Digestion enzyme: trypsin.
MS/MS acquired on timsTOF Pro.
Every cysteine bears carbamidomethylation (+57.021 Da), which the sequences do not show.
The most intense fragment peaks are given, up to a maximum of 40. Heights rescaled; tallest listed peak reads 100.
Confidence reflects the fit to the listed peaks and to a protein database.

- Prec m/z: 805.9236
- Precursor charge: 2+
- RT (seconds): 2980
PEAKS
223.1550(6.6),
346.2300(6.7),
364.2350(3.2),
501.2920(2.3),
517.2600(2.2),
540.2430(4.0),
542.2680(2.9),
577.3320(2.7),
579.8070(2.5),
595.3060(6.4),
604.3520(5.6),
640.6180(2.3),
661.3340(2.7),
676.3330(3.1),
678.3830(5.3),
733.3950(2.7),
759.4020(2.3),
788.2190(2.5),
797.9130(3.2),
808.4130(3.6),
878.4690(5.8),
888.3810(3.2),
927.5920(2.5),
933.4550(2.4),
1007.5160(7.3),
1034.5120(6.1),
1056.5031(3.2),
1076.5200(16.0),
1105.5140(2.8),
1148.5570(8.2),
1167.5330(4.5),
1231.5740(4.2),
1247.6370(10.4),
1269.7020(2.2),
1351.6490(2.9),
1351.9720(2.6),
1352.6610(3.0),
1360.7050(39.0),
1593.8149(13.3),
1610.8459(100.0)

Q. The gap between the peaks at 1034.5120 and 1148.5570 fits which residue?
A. It works out to 114.0450, which fits asparagine (N) (residue mass 114.0429).

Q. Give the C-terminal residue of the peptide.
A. K = lysine.

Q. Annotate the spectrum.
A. [(604.3520, "y5"), (733.3950, "y6"), (933.4550, "y8"), (1034.5120, "y9"), (1148.5570, "y10"), (1247.6370, "y11"), (1360.7050, "y12"), (364.2350, "b3"), (577.3320, "b5"), (678.3830, "b6"), (878.4690, "b8"), (1007.5160, "b9"), (1167.5330, "b10"), (1351.6490, "b12"), (676.3330, "b12 2+"), (346.2300, "b3-H2O"), (223.1550, "a2"), (1610.8459, "precursor"), (1352.6610, "b12 M+1")]

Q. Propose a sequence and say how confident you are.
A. {"HILVNTEAECLALK": "confident"}